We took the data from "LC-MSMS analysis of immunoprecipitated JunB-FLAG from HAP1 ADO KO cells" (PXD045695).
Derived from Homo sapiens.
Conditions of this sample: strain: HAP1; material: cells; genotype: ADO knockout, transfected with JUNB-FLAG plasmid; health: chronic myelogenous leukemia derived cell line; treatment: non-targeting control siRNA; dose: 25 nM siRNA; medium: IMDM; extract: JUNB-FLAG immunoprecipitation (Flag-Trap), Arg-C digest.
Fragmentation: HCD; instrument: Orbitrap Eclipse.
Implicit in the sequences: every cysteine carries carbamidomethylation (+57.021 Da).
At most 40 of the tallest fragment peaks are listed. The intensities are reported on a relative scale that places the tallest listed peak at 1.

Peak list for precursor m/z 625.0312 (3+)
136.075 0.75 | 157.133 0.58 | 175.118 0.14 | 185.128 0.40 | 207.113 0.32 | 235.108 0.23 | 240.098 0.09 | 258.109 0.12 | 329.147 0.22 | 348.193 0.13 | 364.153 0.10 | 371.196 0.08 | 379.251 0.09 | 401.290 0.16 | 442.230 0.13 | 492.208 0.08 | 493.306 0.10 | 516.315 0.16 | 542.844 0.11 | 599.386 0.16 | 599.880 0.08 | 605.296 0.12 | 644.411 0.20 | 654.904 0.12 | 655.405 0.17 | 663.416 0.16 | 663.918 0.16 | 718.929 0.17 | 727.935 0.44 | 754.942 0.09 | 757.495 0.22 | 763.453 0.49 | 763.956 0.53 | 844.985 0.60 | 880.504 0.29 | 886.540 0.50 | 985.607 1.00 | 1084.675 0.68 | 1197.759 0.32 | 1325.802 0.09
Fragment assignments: 175.12 = y1, 401.29 = y3, 516.32 = y4, 644.41 = y5, 757.50 = y6, 379.25 = y6(2+), 886.54 = y7, 985.61 = y8, 493.31 = y8(2+), 1084.68 = y9, 542.84 = y9(2+), 1197.76 = y10, 599.39 = y10(2+), 663.42 = y11(2+), 727.94 = y12(2+), 763.45 = y13(2+), 844.99 = y14(2+), 880.50 = y15(2+), 185.13 = b2, 348.19 = b3, 654.90 = y11-NH3(2+), 718.93 = y12-H2O(2+), 754.94 = y13-NH3(2+), 157.13 = a2, 207.11 = internal-AY-CO, 235.11 = internal-AY, 240.10 = internal-EQ-H2O, 258.11 = internal-EQ, 329.15 = internal-AEQ, 364.15 = internal-YAE, 371.20 = internal-EQL, 442.23 = internal-AEQL, 492.21 = internal-YAEQ, 136.08 = imm Y, 655.41 = y11-NH3(2+)+i, 663.92 = y11(2+)+i, 763.96 = y13(2+)+i
Best match: LAYAEQLVVELKDIIR
Probability correct: 0.99
Formula: C86H145N21O25
Calculated monoisotopic mass: 1872.0720 Da
Intensity explained: 97%
Bonds covered: 14 of 15
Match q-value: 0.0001
From protein: Golgin subfamily B member 1 (GOLGB1, Q14789)
Position in protein: 54-69
Taxon: Homo sapiens
Neutral mass: 1872.072 Da